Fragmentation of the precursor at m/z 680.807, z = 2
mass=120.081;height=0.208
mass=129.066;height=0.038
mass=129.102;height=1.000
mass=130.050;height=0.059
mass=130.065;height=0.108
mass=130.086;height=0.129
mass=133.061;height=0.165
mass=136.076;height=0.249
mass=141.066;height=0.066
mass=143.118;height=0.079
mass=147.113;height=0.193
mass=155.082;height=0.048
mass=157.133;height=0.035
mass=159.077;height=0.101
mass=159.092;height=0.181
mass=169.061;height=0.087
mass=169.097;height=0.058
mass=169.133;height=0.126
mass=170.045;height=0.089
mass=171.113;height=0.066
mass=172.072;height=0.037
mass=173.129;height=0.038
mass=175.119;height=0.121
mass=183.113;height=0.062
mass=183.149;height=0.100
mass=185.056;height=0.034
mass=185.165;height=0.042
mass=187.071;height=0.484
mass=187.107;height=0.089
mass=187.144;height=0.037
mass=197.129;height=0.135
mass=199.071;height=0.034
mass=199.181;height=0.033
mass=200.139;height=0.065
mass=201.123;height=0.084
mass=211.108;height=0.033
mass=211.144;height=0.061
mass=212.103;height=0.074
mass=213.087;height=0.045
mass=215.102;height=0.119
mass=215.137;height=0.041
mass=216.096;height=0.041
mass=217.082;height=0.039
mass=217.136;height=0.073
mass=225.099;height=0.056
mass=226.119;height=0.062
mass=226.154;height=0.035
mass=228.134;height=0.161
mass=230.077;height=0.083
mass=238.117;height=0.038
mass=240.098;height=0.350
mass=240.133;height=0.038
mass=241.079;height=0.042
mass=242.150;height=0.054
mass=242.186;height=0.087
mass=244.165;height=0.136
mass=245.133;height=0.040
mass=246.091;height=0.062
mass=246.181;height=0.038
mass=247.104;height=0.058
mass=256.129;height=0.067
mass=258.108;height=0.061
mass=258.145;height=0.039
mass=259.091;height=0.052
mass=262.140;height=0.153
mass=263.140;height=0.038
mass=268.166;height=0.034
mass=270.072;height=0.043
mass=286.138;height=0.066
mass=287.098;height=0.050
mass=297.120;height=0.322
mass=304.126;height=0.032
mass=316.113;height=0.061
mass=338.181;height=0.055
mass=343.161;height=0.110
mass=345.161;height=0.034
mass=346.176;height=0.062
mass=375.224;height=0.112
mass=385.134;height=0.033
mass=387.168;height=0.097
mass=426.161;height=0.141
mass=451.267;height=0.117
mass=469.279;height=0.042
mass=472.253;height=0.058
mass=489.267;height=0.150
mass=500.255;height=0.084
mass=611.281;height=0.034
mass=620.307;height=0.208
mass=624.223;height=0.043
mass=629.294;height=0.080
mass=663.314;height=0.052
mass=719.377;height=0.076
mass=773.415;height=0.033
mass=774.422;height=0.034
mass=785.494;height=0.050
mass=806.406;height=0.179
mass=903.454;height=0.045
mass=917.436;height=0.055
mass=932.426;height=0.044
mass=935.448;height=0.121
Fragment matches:
y1 147.11
y2 262.14
y3 375.22
y4 489.27
y5 620.31
y6 719.38
y7 806.41
y8 935.45
b2 169.06
b3 240.10
b4 297.12
b5 426.16
y1-H2O 129.10
y1-NH3 130.09
y8-H2O 917.44
b7-H2O 624.22
a2 141.07
a3 212.10
internal AGE 258.11
internal GEE 316.11
internal NLD 343.16
internal VMN 345.16
Sequences that fit: {"AN(-17.03)AGEESVMNLDK": "favoured"}
Observed mass: 1359.599 Da

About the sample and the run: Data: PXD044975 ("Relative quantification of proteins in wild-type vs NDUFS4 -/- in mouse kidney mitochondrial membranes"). The sample comes from Mus musculus. Experimental condition: material: kidney mitochondrial membranes; genotype: wild type; health: healthy; time: age 4-5 weeks. Proteins were subjected to digestion with trypsin. The instrument was Q Exactive HF, and the fragmentation method was HCD.